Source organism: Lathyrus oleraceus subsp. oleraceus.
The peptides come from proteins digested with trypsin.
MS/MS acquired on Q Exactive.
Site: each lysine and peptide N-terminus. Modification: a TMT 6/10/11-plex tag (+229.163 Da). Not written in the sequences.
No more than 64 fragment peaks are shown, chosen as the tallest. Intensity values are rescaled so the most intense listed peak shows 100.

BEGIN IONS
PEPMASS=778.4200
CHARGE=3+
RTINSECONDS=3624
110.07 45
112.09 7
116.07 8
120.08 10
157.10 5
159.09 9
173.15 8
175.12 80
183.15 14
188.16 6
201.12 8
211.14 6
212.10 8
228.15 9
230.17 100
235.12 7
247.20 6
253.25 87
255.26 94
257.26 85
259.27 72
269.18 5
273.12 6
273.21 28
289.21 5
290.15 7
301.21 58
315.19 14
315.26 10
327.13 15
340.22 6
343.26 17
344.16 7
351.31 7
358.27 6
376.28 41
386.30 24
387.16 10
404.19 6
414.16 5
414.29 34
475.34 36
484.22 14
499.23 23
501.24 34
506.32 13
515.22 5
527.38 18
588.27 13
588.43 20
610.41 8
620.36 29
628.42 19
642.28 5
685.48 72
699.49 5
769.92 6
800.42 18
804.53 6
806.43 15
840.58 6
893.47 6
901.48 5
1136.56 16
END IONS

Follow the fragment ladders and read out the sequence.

Precursor m/z 778.4200 at 3+ works out to 2332.238 Da neutral mass.

The y-ion series, read from the C-terminus, with a start of 19.018 (water plus a proton):
y1 376.28: +357.26 = K(+229.16)
y2 475.34: +99.06 = V
y3 588.43: +113.09 = L/I
y4 685.48: +97.05 = P
From the last y ion to the whole peptide (MH+): 1647.77 = unidentified residues

The b ions, taken from the N-terminus, build up from a proton (1.007):
b1 343.26: +342.25 = L/I with the terminal +229.16
b2 506.32: +163.06 = Y
b3 620.36: +114.04 = N
b4 806.43: +186.07 = W
b5 893.47: +87.04 = S
b7 1136.56: +243.09 = perhaps D + Q, or E + N, or G + W (order unknown)

Joining the ladders at b 1136.56 and y 685.48: 512.21 = unidentified residues

What the steps support is LYNWS<243.09><512.21>PLVK; they leave the rest open. Any L could be I.

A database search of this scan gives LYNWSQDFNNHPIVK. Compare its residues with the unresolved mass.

243.09: QD, 243.086 by calculation
512.21: FNNH, 512.213 by calculation
Total: 2332.237 Da calculated, 2332.238 Da from the precursor.

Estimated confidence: 99%
Interpreted peaks: 230.17 tag ion | 685.48 y(4) | 110.07 H immonium | 376.28 y(1) | 475.34 y(2) | 620.36 b(3) | 588.43 y(3) | 343.26 b(1) | 1136.56 b(7) | 806.43 b(4) | 506.32 b(2) | 120.08 F immonium | 315.26 a(1) | 159.09 W immonium | 893.47 b(5) | 358.27 y(1)-H2O